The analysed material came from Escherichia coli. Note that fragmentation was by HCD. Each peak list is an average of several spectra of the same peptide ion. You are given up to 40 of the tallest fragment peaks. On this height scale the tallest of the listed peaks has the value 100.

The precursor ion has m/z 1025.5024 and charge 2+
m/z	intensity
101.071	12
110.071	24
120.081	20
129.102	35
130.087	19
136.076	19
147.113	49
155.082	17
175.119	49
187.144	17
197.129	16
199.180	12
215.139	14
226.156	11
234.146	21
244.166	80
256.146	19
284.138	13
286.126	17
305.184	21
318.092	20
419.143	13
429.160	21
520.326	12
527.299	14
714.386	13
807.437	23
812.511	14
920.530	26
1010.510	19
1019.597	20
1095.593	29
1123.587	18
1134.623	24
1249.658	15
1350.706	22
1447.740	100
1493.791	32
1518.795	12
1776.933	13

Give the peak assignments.
120.081,Imm-F
175.119,y1
187.144,a2
197.129,b2-H2O
215.139,b2
318.092,internal SDD
419.143,internal TSDD
429.160,internal PTDD
520.326,y4
807.437,y7
920.530,y8
1019.597,y9
1134.623,y10
1249.658,y11
1350.706,y12
1447.740,y13
1518.795,y14

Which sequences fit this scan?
{"LTSDDAPTDDVLSAEFVVR": "99%"}